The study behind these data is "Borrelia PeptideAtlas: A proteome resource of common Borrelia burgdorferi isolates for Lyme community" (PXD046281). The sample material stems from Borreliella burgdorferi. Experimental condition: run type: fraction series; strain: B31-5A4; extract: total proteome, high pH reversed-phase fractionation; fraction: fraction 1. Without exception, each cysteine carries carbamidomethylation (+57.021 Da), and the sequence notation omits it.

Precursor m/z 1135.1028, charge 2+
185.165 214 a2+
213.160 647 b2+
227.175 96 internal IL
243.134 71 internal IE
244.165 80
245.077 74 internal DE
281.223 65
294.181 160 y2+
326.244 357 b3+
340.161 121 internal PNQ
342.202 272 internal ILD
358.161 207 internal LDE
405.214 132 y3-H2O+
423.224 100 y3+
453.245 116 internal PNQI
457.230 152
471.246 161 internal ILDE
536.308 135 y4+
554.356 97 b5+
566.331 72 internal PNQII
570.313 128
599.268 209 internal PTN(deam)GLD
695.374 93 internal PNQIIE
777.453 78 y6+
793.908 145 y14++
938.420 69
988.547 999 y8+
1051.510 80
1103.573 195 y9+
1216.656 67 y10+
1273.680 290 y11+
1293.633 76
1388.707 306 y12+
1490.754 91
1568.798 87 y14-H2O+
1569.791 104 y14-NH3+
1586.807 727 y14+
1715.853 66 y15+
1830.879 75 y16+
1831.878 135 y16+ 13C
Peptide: LVILDEPTN(deam)GLDPNQIIEFK
Confidence: firm, 99%
Other candidates: -
Modifications: deamidation on N9
Monoisotopic mass: 2268.1889 Da
Mass error: +0.9 ppm
Matched intensity: 90%
Bond coverage: 14 of 19
Observed mass: 2268.191 Da
Order taken from the database: L1-V2, P7-T8, P13-N14, Q15-I16, F19-K20